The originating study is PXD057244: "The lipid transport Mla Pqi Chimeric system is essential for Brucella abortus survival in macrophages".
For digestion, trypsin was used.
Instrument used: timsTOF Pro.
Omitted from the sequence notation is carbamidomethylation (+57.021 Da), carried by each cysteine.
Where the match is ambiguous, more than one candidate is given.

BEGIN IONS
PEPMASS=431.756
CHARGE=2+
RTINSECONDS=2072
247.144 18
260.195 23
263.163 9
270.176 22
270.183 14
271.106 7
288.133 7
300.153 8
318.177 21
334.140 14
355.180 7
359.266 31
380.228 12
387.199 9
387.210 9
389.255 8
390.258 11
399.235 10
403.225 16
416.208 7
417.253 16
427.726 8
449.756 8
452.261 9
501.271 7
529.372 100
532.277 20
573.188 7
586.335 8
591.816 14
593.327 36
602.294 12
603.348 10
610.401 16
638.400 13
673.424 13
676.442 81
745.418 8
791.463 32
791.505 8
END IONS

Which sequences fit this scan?
  ADFVAVLK, 99%

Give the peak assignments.
int(FV) at 247.144, y2 at 260.195, int(VAV) at 270.183, b3 at 334.140, y3 at 359.266, int(FVAV) at 417.253, y5 at 529.372, y6 at 676.442, y7 at 791.463